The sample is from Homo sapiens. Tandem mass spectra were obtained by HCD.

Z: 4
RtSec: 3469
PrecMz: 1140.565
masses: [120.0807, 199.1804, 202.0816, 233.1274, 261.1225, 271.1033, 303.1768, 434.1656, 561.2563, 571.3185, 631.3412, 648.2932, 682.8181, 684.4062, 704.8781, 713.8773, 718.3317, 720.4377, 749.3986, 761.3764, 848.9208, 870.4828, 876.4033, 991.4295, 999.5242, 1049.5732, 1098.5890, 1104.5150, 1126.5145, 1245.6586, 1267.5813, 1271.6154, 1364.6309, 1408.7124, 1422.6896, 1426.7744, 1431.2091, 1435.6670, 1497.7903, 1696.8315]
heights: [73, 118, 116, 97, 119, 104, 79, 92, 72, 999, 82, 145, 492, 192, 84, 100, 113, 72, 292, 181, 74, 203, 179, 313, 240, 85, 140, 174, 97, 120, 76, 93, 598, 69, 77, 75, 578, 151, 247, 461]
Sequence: TVAAVFRGRMSMKEVDEQMLNVQNKNSSYFVEWIPNNVK (prob. 0.60)
Peaks accounted for: 120.0807 F immonium | 571.3185 y5 | 684.4062 y6 | 848.9208 y14(2+) | 870.4828 y7 | 999.5242 y8 | 1098.5890 y9 | 1245.6586 y10 | 1408.7124 y11 | 1696.8315 y14